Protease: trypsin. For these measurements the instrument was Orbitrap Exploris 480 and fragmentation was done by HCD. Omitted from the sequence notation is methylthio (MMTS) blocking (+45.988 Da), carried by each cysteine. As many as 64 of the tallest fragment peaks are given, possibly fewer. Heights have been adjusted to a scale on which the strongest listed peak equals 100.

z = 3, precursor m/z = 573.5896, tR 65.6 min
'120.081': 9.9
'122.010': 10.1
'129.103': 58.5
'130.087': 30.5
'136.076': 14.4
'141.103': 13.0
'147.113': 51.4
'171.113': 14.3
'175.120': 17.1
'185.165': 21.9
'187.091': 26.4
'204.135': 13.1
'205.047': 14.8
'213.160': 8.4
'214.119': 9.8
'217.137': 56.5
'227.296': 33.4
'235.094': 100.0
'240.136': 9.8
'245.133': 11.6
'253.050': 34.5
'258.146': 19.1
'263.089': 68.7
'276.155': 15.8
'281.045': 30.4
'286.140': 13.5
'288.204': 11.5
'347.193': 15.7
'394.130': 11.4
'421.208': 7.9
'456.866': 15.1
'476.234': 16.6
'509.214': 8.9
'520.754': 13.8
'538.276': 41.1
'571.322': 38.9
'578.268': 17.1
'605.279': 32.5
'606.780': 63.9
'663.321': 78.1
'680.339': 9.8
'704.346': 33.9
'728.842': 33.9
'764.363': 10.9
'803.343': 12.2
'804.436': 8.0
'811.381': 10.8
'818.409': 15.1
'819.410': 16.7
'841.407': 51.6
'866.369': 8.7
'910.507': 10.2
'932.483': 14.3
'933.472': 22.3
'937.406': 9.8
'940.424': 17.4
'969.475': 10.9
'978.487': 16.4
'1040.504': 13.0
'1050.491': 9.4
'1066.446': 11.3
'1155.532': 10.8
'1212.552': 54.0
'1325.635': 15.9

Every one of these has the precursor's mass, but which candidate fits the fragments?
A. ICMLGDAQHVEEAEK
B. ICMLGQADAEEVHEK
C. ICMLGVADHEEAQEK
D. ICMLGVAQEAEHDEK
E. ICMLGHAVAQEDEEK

Candidate A. Series b and y, matched ions: 21 for A, 14 for B, 12 for C, 12 for D and 12 for E.

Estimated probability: 99%
Explained peaks: y1-H2O at 129.103 | y1-NH3 at 130.087 | y1 at 147.113 | LG internal at 171.113 | ML-CO internal at 217.137 | a2 at 235.094 | ML internal at 245.133 | CM-CO internal at 253.050 | y2-H2O at 258.146 | b2 at 263.089 | y2 at 276.155 | CM internal at 281.045 | LGD internal at 286.140 | y3 at 347.193 | b3 at 394.130 | y7++ at 421.208 | y4 at 476.234 | y9++ at 520.754 | y10++ at 578.268 | y5 at 605.279 | y11++ at 606.780 | y12++ at 663.321 | y6 at 704.346 | y13++ at 728.842 | y14++ at 803.343 | y7 at 841.407 | y8 at 969.475 | y9 at 1040.504 | y10 at 1155.532 | y11 at 1212.552 | y12 at 1325.635